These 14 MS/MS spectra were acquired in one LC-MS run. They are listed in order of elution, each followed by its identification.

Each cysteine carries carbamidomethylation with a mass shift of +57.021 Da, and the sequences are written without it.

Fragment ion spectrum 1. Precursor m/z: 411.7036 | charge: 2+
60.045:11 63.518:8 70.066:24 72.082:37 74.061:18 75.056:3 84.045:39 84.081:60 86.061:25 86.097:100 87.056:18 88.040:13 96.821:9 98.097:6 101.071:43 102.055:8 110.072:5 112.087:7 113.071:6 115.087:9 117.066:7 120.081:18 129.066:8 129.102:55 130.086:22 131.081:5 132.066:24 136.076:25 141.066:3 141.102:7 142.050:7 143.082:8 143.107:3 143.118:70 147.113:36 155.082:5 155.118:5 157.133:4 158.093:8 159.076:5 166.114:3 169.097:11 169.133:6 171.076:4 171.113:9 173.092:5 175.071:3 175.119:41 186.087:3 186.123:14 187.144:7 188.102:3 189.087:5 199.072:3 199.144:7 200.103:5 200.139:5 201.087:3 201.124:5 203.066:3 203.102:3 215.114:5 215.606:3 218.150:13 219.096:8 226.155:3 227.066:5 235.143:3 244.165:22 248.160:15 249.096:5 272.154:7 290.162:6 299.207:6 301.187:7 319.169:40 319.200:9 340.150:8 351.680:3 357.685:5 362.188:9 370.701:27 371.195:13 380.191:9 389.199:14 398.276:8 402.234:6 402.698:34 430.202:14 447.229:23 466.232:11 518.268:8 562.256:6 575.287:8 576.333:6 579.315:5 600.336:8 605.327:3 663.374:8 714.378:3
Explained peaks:
147.11 y1
218.15 y2
319.20 y3
466.23 y4
579.32 y5
290.16 y5++
129.10 y1-H2O
130.09 y1-NH3
200.14 y2-H2O
201.12 y2-NH3
301.19 y3-H2O
402.23 y4-CH4SO
227.07 b2-NH3
340.15 b3-NH3
101.07 a1
402.70 p-H2O++
74.06 immonium T
84.05 immonium Q-NH3
84.08 immonium K-NH3
86.10 immonium L/I
88.04 immonium D
Best match: QDLM[Oxidation]TAK 0.99
Mass error: -3.2 ppm

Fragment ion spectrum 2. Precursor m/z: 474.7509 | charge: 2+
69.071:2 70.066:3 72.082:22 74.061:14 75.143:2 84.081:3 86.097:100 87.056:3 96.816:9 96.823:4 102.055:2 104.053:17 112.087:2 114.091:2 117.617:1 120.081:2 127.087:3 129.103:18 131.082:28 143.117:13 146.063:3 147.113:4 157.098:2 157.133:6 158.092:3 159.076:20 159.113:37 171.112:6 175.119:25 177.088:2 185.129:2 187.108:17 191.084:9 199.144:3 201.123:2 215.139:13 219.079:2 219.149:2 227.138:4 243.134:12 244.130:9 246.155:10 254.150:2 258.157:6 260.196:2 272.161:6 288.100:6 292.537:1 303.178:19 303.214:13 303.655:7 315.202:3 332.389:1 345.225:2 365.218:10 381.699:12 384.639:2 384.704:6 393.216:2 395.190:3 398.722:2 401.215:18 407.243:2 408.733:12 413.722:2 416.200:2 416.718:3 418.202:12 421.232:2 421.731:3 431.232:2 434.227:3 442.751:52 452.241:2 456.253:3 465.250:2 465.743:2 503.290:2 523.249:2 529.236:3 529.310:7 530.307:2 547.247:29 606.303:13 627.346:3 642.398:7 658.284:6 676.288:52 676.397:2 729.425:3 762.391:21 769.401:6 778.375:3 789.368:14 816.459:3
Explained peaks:
175.12 y1
303.21 y2
606.30 y5
303.66 y5++
762.39 y7
381.70 y7++
431.23 y8++
187.11 b2
244.13 b3
158.09 y1-NH3
401.22 y3-NH3
159.11 a2
465.74 p-H2O++
72.08 immonium V
84.08 immonium K-NH3
104.05 immonium M
112.09 immonium R-NH3
Best match: SVGVMGDKR 0.95
Mass error: +1.5 ppm

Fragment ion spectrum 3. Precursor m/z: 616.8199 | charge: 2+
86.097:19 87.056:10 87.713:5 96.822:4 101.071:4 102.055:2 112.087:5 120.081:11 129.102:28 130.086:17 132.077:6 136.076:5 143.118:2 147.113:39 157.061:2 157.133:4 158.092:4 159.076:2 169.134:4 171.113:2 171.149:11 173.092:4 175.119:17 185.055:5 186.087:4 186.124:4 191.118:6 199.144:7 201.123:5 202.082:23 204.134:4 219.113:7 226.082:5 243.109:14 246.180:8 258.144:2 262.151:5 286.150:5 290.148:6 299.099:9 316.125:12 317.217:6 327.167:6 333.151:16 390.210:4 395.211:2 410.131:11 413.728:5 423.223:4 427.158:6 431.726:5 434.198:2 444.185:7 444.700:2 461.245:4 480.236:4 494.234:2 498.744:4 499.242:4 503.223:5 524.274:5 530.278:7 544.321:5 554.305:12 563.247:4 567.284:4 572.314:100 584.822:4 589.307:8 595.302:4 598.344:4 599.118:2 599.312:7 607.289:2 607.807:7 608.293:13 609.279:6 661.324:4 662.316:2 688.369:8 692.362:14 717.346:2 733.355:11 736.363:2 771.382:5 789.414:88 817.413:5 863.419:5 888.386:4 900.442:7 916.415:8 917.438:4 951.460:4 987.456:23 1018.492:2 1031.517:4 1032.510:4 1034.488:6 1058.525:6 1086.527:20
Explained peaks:
147.11 y1
246.18 y2
317.22 y3
431.73 y7++
1034.49 y9
567.28 y10++
199.14 b2
916.42 b8
987.46 b9
494.23 b9++
1086.53 b10
129.10 y1-H2O
130.09 y1-NH3
480.24 y8-H2O++
171.15 a2
1058.53 a10
607.81 p-H2O++
102.06 immonium E
112.09 immonium R-NH3
Best match: VVGDREMEAVK 0.98
Mass error: +1.8 ppm

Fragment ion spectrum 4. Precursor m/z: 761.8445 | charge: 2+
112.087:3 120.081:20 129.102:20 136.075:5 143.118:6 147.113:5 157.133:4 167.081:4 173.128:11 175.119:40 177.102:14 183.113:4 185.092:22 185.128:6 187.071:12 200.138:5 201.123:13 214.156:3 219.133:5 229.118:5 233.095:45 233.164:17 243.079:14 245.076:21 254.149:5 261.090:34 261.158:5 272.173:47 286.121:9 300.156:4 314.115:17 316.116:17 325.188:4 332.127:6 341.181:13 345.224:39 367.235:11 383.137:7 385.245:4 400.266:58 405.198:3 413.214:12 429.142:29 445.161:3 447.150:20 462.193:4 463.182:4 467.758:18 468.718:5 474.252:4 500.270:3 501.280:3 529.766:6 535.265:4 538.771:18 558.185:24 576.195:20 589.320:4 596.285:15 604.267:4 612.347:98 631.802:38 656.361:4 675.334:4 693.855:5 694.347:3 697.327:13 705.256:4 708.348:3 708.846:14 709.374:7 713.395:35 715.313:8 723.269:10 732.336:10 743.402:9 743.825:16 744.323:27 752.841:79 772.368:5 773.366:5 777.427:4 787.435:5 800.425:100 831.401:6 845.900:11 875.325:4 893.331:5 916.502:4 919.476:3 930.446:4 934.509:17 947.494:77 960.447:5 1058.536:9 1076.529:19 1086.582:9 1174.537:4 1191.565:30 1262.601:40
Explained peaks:
175.12 y1
272.17 y2
400.27 y3
612.35 y5
713.40 y6
800.43 y7
947.49 y8
474.25 y8++
1076.53 y9
538.77 y9++
1191.57 y10
596.29 y10++
1262.60 y11
631.80 y11++
697.33 y12++
261.09 b2
332.13 b3
447.15 b4
576.20 b5
723.27 b6
1058.54 y9-H2O
529.77 y9-H2O++
1174.54 y10-NH3
243.08 b2-H2O
314.12 b3-H2O
429.14 b4-H2O
558.19 b5-H2O
705.26 b6-H2O
893.33 b8-H2O
233.10 a2
752.84 p-H2O++
187.07 internal AD
245.08 internal DE
316.12 internal ADE
341.18 internal PDK
463.18 internal ADEF
112.09 immonium R-NH3
120.08 immonium F
Best match: EMADEFSTPDKPR 0.99
Mass error: -1.6 ppm

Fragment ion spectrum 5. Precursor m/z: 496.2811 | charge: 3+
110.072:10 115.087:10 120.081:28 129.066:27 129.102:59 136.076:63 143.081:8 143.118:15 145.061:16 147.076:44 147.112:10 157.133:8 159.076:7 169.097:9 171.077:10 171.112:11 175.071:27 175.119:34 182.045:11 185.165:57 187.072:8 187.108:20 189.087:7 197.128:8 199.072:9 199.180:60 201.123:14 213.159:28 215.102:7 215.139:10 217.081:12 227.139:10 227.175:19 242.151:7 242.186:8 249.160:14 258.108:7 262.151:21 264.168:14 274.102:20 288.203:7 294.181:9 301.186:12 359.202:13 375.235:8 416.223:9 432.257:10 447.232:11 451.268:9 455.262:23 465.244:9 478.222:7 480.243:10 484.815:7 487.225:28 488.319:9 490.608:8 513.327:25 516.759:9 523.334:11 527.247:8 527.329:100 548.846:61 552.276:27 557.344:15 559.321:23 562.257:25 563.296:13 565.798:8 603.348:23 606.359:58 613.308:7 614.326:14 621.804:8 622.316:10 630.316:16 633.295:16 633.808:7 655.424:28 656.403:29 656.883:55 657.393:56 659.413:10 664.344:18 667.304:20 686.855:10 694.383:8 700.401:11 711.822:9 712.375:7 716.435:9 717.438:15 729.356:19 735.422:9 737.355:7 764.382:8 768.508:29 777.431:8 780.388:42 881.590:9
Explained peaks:
175.12 y1
527.33 y5
264.17 y5++
655.42 y6
768.51 y7
881.59 y8
484.82 y9++
513.33 y10++
548.85 y11++
606.36 y12++
656.88 y13++
700.40 y14++
175.07 b2
258.11 b3-H2O
147.08 a2
490.61 p-NH3+++
Best match: SSTDAGSLLKPALAR 0.99
Mass error: +4.3 ppm

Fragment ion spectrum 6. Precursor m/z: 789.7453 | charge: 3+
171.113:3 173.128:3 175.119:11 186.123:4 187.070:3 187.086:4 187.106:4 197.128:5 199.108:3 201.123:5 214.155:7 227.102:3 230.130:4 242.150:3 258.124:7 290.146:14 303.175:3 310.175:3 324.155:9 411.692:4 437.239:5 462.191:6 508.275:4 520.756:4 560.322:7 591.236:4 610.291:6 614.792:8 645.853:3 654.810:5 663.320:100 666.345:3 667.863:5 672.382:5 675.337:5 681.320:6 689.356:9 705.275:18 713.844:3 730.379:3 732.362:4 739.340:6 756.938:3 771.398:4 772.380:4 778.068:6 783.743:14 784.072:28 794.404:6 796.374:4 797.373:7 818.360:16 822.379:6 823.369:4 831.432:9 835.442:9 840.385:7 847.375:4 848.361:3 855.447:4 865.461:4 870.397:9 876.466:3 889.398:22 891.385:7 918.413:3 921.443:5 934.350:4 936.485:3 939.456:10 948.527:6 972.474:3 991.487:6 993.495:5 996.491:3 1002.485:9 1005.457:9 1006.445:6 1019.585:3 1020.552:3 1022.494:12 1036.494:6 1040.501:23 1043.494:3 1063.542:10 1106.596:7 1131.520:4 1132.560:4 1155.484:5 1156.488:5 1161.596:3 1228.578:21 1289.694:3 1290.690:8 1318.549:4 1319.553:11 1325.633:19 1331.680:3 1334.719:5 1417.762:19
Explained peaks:
310.18 y2
1334.72 y12
667.86 y12++
855.45 y15++
1063.54 y19++
242.15 b2
772.38 b14-NH3++
214.16 a2
783.74 p-H2O+++
784.07 p-NH3+++
Best match: QLSTEVHTHPTLSEVVEVAYK 0.90
Mass error: +1.0 ppm

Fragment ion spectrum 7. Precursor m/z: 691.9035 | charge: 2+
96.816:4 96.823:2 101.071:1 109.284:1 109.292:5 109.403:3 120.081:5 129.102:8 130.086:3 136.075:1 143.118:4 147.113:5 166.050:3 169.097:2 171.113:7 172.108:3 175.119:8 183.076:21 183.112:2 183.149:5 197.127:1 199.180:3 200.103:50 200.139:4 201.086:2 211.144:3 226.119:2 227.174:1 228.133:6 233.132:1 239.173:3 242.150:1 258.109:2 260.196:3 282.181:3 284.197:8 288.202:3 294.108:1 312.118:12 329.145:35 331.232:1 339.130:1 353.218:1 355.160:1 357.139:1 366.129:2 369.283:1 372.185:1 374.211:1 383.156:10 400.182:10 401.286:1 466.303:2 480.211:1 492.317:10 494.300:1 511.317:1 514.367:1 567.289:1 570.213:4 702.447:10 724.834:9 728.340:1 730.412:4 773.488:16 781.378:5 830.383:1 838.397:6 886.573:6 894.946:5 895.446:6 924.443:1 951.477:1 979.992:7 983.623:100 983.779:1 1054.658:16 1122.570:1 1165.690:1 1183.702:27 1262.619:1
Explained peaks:
175.12 y1
288.20 y2
401.29 y3
514.37 y4
702.45 y6
773.49 y7
886.57 y8
983.62 y9
492.32 y9++
1054.66 y10
1183.70 y11
200.10 b2
329.15 b3
400.18 b4
1165.69 y11-H2O
183.08 b2-NH3
312.12 b3-NH3
383.16 b4-NH3
480.21 b5-NH3
172.11 a2
372.19 a4
169.10 internal AP
183.15 internal PI-CO
199.18 internal LL-CO
201.09 internal EA
211.14 internal PI
227.17 internal LL
258.11 internal QE
282.18 internal API
353.22 internal APIA
101.07 immonium Q
Best match: AQEAPIASTLLLR 0.99
Mass error: -0.3 ppm

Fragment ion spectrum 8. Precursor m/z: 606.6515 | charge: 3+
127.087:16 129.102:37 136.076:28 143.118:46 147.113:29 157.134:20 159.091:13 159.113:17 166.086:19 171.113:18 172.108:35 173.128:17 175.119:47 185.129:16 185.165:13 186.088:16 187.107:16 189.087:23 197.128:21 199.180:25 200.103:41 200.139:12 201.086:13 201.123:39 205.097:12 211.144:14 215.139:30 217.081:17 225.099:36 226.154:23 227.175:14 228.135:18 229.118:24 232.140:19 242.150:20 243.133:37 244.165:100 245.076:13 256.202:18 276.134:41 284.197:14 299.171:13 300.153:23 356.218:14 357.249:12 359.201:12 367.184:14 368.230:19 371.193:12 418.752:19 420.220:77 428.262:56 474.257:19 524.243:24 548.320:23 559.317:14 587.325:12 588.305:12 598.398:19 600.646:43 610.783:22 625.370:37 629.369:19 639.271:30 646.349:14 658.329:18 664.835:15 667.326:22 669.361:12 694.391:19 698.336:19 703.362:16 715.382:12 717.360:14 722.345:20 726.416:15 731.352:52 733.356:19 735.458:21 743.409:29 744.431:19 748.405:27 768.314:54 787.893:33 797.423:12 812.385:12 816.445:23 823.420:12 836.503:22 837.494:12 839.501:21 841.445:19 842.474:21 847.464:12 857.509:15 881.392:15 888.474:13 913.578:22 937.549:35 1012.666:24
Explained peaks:
147.11 y1
244.17 y2
357.25 y3
598.40 y5
735.46 y6
368.23 y6++
836.50 y7
418.75 y7++
937.55 y8
797.42 y14++
225.10 b2
524.24 b5
639.27 b6
768.31 b7
881.39 b8
610.78 b11++
667.33 b12++
731.35 b13++
787.89 b14++
129.10 y1-H2O
226.15 y2-H2O
658.33 b12-H2O++
722.35 b13-H2O++
600.65 p-H2O+++
300.15 internal DAI
Best match: HSDAIDELTTHLQLPK 0.99
Mass error: +0.4 ppm

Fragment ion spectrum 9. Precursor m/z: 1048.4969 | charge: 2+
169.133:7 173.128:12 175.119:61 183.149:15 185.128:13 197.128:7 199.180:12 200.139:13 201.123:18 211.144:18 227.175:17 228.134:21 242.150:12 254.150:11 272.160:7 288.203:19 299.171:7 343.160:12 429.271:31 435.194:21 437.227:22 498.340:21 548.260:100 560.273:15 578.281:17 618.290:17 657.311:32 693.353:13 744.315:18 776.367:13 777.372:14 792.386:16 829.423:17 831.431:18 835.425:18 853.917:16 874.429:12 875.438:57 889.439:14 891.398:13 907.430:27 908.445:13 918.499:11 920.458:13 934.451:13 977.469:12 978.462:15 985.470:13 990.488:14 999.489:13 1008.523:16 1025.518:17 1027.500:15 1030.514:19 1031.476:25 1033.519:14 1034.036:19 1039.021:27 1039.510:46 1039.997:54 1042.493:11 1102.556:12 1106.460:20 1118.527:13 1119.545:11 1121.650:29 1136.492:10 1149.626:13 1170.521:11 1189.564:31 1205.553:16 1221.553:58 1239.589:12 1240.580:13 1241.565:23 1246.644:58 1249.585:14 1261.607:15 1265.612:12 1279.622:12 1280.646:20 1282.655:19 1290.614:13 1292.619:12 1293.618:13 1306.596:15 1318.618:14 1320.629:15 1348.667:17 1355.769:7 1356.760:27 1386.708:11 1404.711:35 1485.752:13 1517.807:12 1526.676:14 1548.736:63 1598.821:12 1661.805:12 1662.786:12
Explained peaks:
175.12 y1
548.26 y4
776.37 y6
875.44 y7
1118.53 y10
1189.56 y11
1318.62 y12
1661.81 y15
435.19 b3
907.43 b7
978.46 b8
1221.55 b11
1320.63 b12
1548.74 b14
1662.79 b15
889.44 b7-H2O
1039.51 p-H2O++
1040.00 p-NH3++
343.16 internal LDN
Best match: YRDMLVEAGADVLDNQMR 0.99
Mass error: -1.6 ppm

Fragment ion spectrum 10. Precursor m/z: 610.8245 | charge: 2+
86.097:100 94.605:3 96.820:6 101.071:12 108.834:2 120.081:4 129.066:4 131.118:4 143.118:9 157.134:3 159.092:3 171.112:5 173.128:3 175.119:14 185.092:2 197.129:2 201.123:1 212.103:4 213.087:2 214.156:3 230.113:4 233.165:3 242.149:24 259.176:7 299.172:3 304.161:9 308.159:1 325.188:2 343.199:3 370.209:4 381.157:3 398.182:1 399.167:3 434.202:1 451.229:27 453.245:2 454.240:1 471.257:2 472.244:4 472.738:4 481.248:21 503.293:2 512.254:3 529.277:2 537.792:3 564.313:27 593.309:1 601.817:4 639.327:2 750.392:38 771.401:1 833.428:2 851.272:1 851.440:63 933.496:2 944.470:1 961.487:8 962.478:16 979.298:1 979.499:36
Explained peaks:
175.12 y1
304.16 y2
451.23 y3
564.31 y4
750.39 y5
851.44 y6
979.50 y7
129.07 b2
242.15 b3
370.21 b4
471.26 b5
434.20 y3-NH3
833.43 y6-H2O
961.49 y7-H2O
962.48 y7-NH3
481.25 y7-H2O++
537.79 y8-H2O++
453.25 b5-H2O
639.33 b6-H2O
101.07 a2
214.16 a3
601.82 p-H2O++
143.12 internal GI-CO
171.11 internal GI
212.10 internal QT-H2O
230.11 internal QT
299.17 internal GIQ
325.19 internal IQT-H2O
343.20 internal IQT
529.28 internal IQTW
86.10 immonium L/I
120.08 immonium F
159.09 immonium W
Best match: AGIQTWLFER 0.99
Mass error: -0.4 ppm

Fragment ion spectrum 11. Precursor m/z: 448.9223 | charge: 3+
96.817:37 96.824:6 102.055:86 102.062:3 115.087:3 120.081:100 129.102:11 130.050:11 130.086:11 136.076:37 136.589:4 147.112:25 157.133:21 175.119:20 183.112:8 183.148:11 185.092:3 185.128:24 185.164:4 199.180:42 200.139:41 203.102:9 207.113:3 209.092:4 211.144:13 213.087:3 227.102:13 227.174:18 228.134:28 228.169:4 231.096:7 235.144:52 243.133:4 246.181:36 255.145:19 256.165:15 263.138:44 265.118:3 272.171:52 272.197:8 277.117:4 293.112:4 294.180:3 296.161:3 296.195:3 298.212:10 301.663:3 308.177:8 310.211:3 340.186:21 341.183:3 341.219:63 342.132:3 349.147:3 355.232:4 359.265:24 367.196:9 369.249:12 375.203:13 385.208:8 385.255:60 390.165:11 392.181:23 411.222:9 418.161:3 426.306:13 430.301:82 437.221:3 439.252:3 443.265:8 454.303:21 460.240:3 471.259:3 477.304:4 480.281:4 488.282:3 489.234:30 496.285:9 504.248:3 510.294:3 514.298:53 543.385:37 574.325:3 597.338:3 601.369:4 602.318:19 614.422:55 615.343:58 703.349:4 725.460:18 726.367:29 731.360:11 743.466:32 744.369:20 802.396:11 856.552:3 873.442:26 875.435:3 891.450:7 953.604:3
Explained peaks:
175.12 y1
272.17 y2
136.59 y2++
385.26 y3
514.30 y4
615.34 y5
308.18 y5++
891.45 y7
227.17 b2
341.22 b3
454.30 b4
601.37 b5
255.15 y2-NH3
496.29 y4-H2O
597.34 y5-H2O
873.44 y7-H2O
437.22 y7-H2O++
199.18 a2
426.31 a4
340.19 internal ELP
375.20 internal NLF
488.28 internal LNLF
102.06 immonium E
120.08 immonium F
Best match: LLNLFETELPR 0.99
Mass error: +0.1 ppm
Apparently also in the isolation window: VYEPLEAIALVK (3+), giving y1 147.11, y2 246.18, b2 263.14, y3 359.27, b3 392.18, y4 430.30, b4 489.23, y5 543.39, b5 602.32, y6 614.42, b6 731.36, y7 743.47, b7 802.40, y8 856.55, y9 953.60

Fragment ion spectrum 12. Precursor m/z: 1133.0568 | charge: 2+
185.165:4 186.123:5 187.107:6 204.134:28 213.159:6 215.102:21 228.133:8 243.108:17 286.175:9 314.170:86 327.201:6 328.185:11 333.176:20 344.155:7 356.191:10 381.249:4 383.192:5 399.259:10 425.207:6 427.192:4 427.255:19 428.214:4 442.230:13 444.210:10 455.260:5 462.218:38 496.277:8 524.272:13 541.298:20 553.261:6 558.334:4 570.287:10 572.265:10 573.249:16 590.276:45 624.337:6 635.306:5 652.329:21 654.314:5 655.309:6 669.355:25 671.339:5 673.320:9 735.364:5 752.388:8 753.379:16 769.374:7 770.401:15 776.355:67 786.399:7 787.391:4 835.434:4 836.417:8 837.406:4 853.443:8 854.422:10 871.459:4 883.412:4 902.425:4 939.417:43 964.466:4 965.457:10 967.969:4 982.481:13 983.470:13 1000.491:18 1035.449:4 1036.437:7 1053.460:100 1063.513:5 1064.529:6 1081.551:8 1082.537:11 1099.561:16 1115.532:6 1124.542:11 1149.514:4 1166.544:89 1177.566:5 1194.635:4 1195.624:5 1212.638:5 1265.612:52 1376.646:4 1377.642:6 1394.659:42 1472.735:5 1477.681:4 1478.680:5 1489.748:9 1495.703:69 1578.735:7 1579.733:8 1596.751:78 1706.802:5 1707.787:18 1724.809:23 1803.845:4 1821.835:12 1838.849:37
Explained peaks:
204.13 y2
333.18 y3
462.22 y4
590.28 y5
776.36 y6
939.42 y7
1053.46 y8
1166.54 y9
1265.61 y10
1394.66 y11
1495.70 y12
1596.75 y13
1724.81 y14
1838.85 y15
215.10 b2
314.17 b3
427.26 b4
541.30 b5
669.36 b6
770.40 b7
1000.49 b9
1099.56 b10
1212.64 b11
1489.75 b13
186.12 y2-H2O
444.21 y4-H2O
572.27 y5-H2O
573.25 y5-NH3
1035.45 y8-H2O
1036.44 y8-NH3
1149.51 y9-NH3
1376.65 y11-H2O
1477.68 y12-H2O
1478.68 y12-NH3
1578.74 y13-H2O
1579.73 y13-NH3
1706.80 y14-H2O
1707.79 y14-NH3
1821.84 y15-NH3
524.27 b5-NH3
652.33 b6-NH3
752.39 b7-H2O
753.38 b7-NH3
853.44 b8-H2O
854.42 b8-NH3
982.48 b9-H2O
983.47 b9-NH3
1081.55 b10-H2O
1082.54 b10-NH3
1194.64 b11-H2O
1195.62 b11-NH3
1472.74 b13-NH3
187.11 a2
286.18 a3
399.26 a4
1124.54 p-NH3++
185.17 internal VL-CO
213.16 internal VL
228.13 internal LN
243.11 internal NQ
327.20 internal VLN
328.19 internal DVL
344.16 internal NQT
356.19 internal LNQ
442.23 internal DVLN
455.26 internal VLNQ
1377.64 y11-H2O 13C
Best match: VDVLNQTTEVINYWQEEGK 0.99
Mass error: +1.3 ppm

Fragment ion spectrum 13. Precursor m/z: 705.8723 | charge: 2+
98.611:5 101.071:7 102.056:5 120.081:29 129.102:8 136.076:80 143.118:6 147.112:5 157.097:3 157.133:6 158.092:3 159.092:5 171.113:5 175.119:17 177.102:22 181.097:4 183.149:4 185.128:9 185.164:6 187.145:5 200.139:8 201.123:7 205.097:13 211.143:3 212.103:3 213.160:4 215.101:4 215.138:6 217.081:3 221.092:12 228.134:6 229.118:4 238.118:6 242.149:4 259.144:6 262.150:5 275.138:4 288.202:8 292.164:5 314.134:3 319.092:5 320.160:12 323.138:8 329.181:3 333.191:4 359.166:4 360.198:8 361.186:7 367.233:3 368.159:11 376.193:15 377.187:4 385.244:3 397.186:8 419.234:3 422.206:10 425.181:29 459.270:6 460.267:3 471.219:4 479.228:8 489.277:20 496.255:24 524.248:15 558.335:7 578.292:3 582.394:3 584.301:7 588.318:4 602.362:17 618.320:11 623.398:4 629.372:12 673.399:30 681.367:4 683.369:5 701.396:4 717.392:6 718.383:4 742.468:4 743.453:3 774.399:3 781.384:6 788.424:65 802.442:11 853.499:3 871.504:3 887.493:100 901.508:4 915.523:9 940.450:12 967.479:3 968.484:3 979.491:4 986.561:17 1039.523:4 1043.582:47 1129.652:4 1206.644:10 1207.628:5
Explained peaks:
175.12 y1
262.15 y2
376.19 y3
489.28 y4
602.36 y5
673.40 y6
788.42 y7
887.49 y8
986.56 y9
1043.58 y10
1206.64 y11
205.10 b2
368.16 b3
425.18 b4
524.25 b5
158.09 y1-NH3
359.17 y3-NH3
177.10 a2
397.19 a4
496.26 a5
129.10 internal GV-CO
157.10 internal GV
157.13 internal AL-CO
185.13 internal AL
200.14 internal IN-CO
215.10 internal VD
221.09 internal YG
228.13 internal IN
320.16 internal YGV
120.08 immonium F
136.08 immonium Y
Best match: GFYGVVDALINSR 0.99
Mass error: -0.2 ppm

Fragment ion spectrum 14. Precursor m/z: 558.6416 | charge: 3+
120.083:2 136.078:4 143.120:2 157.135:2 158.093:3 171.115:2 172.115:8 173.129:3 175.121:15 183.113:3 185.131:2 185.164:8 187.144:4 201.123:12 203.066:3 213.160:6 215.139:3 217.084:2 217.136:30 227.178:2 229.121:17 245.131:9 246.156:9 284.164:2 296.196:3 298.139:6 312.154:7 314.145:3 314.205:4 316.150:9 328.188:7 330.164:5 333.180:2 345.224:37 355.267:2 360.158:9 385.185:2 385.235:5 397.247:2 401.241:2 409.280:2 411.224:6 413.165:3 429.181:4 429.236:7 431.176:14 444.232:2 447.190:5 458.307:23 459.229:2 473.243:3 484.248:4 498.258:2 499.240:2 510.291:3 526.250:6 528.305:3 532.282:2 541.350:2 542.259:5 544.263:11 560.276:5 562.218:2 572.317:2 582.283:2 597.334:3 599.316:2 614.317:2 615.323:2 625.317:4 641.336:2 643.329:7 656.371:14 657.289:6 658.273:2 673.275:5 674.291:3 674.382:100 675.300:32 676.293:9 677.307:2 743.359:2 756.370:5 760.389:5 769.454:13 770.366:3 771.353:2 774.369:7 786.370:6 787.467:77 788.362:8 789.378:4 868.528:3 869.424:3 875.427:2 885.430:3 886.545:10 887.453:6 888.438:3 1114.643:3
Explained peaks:
175.12 y1
246.16 y2
345.22 y3
458.31 y4
674.38 y6
787.47 y7
1114.64 y10
245.13 b2
360.16 b3
447.19 b4
560.28 b5
675.30 b6
887.45 b8
158.09 y1-NH3
541.35 y5-H2O
656.37 y6-H2O
769.45 y7-H2O
385.24 y7-H2O++
868.53 y8-H2O
429.18 b4-H2O
542.26 b5-H2O
657.29 b6-H2O
770.37 b7-H2O
217.14 a2
532.28 a5
173.13 internal SL-CO
183.11 internal SL-H2O
185.16 internal LV-CO
187.14 internal TI-CO
201.12 internal SL
203.07 internal DS
213.16 internal LV
215.14 internal TI
296.20 internal TIV-H2O
298.14 internal IDS-H2O
312.15 internal IDT-H2O
314.21 internal TIV
316.15 internal IDS
328.19 internal DLV
330.16 internal IDT
429.24 internal IDSL
431.18 internal DSLD
Best match: MIDSLDLVIDTIVAR 0.99
Mass error: -2.4 ppm

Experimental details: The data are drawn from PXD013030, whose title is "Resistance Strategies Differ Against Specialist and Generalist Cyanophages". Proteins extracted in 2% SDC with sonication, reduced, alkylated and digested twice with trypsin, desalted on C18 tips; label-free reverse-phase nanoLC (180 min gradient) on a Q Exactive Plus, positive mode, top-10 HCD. Sample details: organism: Synechococcus; treatment: uninfected. Proteins were subjected to digestion with trypsin. Fragmentation by HCD.